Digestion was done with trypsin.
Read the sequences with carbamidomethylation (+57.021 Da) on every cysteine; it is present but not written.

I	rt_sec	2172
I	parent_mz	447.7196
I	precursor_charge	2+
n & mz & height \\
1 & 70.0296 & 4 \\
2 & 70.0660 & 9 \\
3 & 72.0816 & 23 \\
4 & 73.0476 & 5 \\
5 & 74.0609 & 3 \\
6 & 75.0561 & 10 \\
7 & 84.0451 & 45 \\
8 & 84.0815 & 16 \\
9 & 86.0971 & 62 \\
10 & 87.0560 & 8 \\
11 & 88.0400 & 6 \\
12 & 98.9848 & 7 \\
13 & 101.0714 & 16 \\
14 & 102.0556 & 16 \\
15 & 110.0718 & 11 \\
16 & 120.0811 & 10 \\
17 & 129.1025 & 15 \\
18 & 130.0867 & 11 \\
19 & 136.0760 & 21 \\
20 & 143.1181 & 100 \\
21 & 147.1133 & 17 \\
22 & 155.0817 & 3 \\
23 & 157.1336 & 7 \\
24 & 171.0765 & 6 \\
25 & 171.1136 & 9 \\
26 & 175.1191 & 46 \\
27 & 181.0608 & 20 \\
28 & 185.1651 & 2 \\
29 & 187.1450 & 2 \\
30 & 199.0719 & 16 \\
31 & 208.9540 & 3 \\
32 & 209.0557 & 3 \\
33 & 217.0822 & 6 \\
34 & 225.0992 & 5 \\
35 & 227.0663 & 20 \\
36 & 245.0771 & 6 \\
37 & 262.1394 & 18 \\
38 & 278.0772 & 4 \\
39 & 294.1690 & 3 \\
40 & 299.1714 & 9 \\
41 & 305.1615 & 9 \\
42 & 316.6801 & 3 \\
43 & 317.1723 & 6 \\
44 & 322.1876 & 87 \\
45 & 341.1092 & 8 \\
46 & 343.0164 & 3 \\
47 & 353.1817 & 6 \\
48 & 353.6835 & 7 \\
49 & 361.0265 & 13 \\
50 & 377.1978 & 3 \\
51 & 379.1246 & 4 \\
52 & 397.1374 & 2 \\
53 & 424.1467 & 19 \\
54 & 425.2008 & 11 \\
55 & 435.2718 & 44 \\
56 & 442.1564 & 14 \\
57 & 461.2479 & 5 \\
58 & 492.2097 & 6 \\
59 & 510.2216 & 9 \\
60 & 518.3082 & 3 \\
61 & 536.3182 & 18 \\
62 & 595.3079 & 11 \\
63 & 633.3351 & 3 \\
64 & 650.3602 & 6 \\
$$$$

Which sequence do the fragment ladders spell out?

The precursor at m/z 447.7196 with charge 2+ has a neutral mass of 893.425 Da.

For the y series, read from the C-terminus and start from water plus a proton (19.018):
y1 175.1191: +156.1013 = R
y2 322.1876: +147.0685 = F
y3 435.2718: +113.0842 = L/I
y4 536.3182: +101.0464 = T
y5 650.3602: +114.0420 = N
MH+ - last y ion: 244.07 = maybe D + E, or M(+15.99) + P; order not shown

The steps fix <gap 244.07>NTLFR, where a mass stands for residues that they leave open. L = Leu or Ile.

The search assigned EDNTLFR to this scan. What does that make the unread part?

244.07: ED, 244.070 by calculation
Peptide mass: 893.424 Da (calculated).

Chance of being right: 0.99
Peaks accounted for: imm T at 74.0609 | imm E-18 at 84.0451 | imm L/I at 86.0971 | imm N at 87.0560 | imm D at 88.0400 | a1 at 102.0556 | imm F at 120.0811 | y1 at 175.1191 | a2 at 217.0822 | b2-18 at 227.0663 | b2 at 245.0771 | y2-17 at 305.1615 | y5-18^2 at 316.6801 | y5-17^2 at 317.1723 | y2 at 322.1876 | b3-18 at 341.1092 | y3 at 435.2718 | b4-18 at 442.1564 | y4-18 at 518.3082 | y4 at 536.3182 | y5-17 at 633.3351 | y5 at 650.3602